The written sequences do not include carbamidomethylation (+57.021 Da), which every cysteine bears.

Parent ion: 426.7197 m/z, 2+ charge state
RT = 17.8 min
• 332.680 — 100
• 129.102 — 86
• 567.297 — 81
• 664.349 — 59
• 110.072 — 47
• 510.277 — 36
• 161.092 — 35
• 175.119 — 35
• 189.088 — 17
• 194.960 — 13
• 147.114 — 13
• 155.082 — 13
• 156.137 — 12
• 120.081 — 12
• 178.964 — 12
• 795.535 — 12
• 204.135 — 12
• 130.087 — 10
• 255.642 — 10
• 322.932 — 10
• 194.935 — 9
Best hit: TSPGPTHR, 98%
Molecular formula: C35H57N13O12 | Monoisotopic mass: 851.4250 Da | Error: -0.1 ppm | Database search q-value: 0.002 | Source protein: KN motif and ankyrin repeat domain-containing protein 1 (KANK1, Q14678) | Residues: 1341-1348 | Neutral mass: 851.425 Da | Order not shown by the fragments: T1-S2, P5-H7
Assignments: 110.072 [imm. H], 155.082 [int. PG], 161.092 [a2], 175.119 [y1], 189.088 [b2], 255.642 [y4++], 332.680 [y6++], 510.277 [y4], 567.297 [y5], 664.349 [y6]

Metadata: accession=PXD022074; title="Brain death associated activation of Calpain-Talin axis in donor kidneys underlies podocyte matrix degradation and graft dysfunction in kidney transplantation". Sample: Homo sapiens. Recorded for this sample: run type: fraction series; material: kidney cortex biopsy, pooled; fraction: gel slice 05. Enzyme used for proteolysis: trypsin. Instrument for these spectra: Q Exactive HF.